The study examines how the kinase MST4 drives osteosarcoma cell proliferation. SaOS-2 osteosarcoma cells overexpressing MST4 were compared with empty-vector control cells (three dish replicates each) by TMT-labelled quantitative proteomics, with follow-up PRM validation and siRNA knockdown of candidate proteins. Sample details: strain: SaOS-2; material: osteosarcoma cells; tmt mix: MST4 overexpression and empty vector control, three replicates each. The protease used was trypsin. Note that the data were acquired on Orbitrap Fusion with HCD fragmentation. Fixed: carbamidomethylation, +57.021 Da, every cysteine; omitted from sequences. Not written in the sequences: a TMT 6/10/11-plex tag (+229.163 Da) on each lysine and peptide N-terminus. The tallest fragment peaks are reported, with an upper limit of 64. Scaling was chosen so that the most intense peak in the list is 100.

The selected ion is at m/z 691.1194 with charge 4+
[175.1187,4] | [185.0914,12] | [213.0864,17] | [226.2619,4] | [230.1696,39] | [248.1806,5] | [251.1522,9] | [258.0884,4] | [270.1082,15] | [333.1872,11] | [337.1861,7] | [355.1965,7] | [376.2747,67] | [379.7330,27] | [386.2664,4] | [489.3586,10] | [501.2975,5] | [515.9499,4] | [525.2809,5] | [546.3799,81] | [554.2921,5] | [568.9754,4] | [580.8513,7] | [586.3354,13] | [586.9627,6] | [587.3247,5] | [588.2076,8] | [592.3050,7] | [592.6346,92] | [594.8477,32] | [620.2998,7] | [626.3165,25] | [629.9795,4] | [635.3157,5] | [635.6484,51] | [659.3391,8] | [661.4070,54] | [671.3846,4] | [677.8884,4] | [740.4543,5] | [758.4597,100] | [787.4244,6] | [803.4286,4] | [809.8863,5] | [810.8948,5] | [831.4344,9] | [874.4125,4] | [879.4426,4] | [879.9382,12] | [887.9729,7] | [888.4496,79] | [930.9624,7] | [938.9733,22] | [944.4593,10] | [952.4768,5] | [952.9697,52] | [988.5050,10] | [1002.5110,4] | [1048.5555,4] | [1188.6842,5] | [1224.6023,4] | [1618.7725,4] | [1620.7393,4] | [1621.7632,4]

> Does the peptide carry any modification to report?
Modifications to report: none.

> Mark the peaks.
376.27	y1
489.36	y2
546.38	y3
661.41	y4
758.46	y5
379.73	y5++
386.27	b1
501.30	b2
251.15	b2++
831.43	b5
1188.68	b6
594.85	b6++
787.42	b9++
525.28	b9+++
554.29	b10+++
888.45	b11++
592.63	b11+++
952.97	b12++
635.65	b12+++
1002.51	b13++
740.45	y5-H2O
586.34	b6-NH3++
879.44	b11-H2O++
879.94	b11-NH3++
944.46	b12-NH3++
185.09	int. PD-CO
213.09	int. PD
258.09	int. PC
270.11	int. PDG
588.21	int. PCQSD
230.17	tag ion

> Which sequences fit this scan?
RDCAVKPCQSDEVPDGIK
Confidence: 99%
Alternative assignments: none

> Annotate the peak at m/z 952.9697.
The peak at m/z 952.9697 is the ion b12++, which here means the first 12 residues (RDCAVKPCQSDE), charge 2+.

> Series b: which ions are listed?
b1, b2, b5, b6, b9, b10, b11, b12 and b13.

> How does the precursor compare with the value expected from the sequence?
Taking 691.1200 as the calculated m/z, the error equals -0.8 ppm.

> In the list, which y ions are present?
y1, y2, y3, y4 and y5.